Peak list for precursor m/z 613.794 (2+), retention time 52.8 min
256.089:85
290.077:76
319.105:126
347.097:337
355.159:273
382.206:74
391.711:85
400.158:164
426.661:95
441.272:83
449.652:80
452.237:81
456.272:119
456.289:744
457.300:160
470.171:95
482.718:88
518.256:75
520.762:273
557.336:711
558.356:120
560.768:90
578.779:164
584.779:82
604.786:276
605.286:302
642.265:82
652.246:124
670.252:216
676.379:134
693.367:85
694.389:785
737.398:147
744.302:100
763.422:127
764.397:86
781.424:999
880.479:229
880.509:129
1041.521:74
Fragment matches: 319.105: a3+; 347.097: b3+; 382.206: y7-H2O++; 456.289: y4+; 520.762: y9++; 557.336: y5+; 604.786: prec-H2O++; 605.286: prec-NH3++; 652.246: b6-H2O+; 670.252: b6+; 676.379: y6-H2O+; 694.389: y6+; 763.422: y7-H2O+; 764.397: y7-NH3+; 781.424: y7+; 880.479: y8+
Peptide candidates:
1. ADC[Carbamidomethyl]VSHTPALR: firm
Chemical formula: C50H83N17O17S | Share of listed intensity explained: 68% | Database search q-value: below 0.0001 | Peptide ends: one end was not made by the enzyme | Stretches of unproven order: A1-D2, P8-R11

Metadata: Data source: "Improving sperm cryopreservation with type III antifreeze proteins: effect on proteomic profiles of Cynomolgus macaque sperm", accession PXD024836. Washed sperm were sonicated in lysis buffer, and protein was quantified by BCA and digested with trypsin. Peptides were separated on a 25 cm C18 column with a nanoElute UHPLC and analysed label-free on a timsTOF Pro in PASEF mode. Experimental condition: organism: Macaca fascicularis; material: sperm. Proteolytic enzyme: trypsin. The measurements were made on timsTOF Pro.